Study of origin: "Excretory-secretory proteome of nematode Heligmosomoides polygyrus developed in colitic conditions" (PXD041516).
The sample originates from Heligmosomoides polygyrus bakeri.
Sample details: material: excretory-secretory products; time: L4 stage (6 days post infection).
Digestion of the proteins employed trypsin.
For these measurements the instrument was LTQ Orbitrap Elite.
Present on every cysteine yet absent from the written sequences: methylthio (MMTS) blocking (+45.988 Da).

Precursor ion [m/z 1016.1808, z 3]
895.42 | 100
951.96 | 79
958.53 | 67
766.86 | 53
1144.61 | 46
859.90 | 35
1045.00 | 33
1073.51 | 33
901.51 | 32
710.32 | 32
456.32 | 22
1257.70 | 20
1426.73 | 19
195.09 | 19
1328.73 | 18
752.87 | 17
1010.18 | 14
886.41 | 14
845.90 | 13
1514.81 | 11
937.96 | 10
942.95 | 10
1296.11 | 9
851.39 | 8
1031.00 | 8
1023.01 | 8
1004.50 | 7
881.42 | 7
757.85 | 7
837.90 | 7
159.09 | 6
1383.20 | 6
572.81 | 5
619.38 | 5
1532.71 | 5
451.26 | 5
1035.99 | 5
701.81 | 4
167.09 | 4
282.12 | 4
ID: GHSNNADRPGLGENIWALWGPANYPLVK
Estimated confidence: 90%
Modified residues: none; Error: -0.1 ppm; Explained intensity: 90%; Backbone bonds with an ion: 11 of 27; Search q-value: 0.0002; Protein match: Venom allergen/ancylostoma secreted protein-like 3 isoform 1 (G4XWX0); Organism: Heligmosomoides polygyrus; Neutral mass: 3045.521 Da; Order not shown by the fragments: G1-H2, N4-N14, P21-N23, P25-K28
What each peak is:
895.42 | 100 "b17++"
951.96 | 79 "b18++"
958.53 | 67 "y9"
766.86 | 53 "b15++"
1144.61 | 46 "y10"
859.90 | 35 "b16++"
1045.00 | 33 "b19++"
1073.51 | 33 "b20++"
901.51 | 32 "y8"
710.32 | 32 "b14++"
456.32 | 22 "y4"
1257.70 | 20 "y11"
1426.73 | 19 "y26++"
195.09 | 19 "b2"
1328.73 | 18 "y12"
752.87 | 17 "?"
1010.18 | 14 "precursor-H2O+++"
886.41 | 14 "b17-H2O++"
845.90 | 13 "?"
1514.81 | 11 "y13"
937.96 | 10 "?"
942.95 | 10 "b18-H2O++"
1296.11 | 9 "b24++"
851.39 | 8 "b16-NH3++"
1031.00 | 8 "?"
1023.01 | 8 "?"
1004.50 | 7 "?"
881.42 | 7 "?"
757.85 | 7 "?"
837.90 | 7 "?"
159.09 | 6 "imm(W)"
1383.20 | 6 "y25++"
572.81 | 5 "y10++"
619.38 | 5 "y5"
1532.71 | 5 "b15"
451.26 | 5 "y8++"
1035.99 | 5 "b19-H2O++"
701.81 | 4 "b14-NH3++"
167.09 | 4 "a2"
282.12 | 4 "b3"